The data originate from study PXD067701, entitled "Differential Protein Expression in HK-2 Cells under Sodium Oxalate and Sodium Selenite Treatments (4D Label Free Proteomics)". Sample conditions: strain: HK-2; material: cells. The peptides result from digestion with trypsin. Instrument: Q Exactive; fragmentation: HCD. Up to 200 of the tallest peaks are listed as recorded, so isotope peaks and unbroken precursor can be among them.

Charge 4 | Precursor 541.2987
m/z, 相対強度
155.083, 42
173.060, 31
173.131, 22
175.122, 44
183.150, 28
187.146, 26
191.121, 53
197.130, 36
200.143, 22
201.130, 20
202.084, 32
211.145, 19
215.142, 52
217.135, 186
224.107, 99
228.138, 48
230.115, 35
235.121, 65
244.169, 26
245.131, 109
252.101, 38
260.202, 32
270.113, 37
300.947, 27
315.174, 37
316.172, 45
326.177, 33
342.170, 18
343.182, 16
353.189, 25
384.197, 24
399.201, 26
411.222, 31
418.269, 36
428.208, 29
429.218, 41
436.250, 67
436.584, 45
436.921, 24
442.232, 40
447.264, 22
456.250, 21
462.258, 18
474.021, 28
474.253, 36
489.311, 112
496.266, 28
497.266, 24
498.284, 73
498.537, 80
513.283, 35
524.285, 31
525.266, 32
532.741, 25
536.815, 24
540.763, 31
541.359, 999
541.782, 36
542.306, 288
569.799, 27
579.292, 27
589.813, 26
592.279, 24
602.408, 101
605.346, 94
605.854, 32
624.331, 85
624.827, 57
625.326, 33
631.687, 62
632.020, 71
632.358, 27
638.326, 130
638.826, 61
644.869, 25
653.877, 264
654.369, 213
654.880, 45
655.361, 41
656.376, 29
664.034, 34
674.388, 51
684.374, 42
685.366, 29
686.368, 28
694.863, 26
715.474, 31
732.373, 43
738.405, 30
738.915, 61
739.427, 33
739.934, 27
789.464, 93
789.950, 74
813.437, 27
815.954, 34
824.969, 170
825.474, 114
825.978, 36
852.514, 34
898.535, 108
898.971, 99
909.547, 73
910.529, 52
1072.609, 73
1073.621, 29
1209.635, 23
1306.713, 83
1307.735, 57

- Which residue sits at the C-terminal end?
  Residue: lysine (K).

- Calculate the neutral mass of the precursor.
  In daltons, 2161.166, from (m/z − 1.00728) × 4.

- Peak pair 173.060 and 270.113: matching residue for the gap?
  The residue mass of proline (P) is 97.053, which matches the gap of 97.053.

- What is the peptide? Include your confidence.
  1. DGPPFATGLPHYGHILAGTIK (confidence 0.99)

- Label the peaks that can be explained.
  b_2: 173.06
int(ATG): 230.12
b_3-18: 252.10
y_2: 260.20
b_3: 270.11
y_4: 418.27
y_12^3: 436.25
y_12^3+i: 436.58
y_12^3+2i: 436.92
y_18^4: 474.02
y_5: 489.31
y_19^4: 498.28
y_19^4+i: 498.54
y_10^2: 536.82
y_11^2: 605.35
y_11^2+i: 605.85
y_18^3: 631.69
y_18^3+i: 632.02
y_18^3+2i: 632.36
y_12-18^2: 644.87
y_12^2: 653.88
y_19^3: 664.03
y_7: 715.47
y_14^2: 738.92
y_15^2: 789.46
y_16-18^2: 815.95
y_16^2: 824.97
y_16^2+i: 825.47
y_16^2+2i: 825.98
y_8: 852.51
y_9: 909.55
y_10: 1072.61
y_10+i: 1073.62
y_12: 1306.71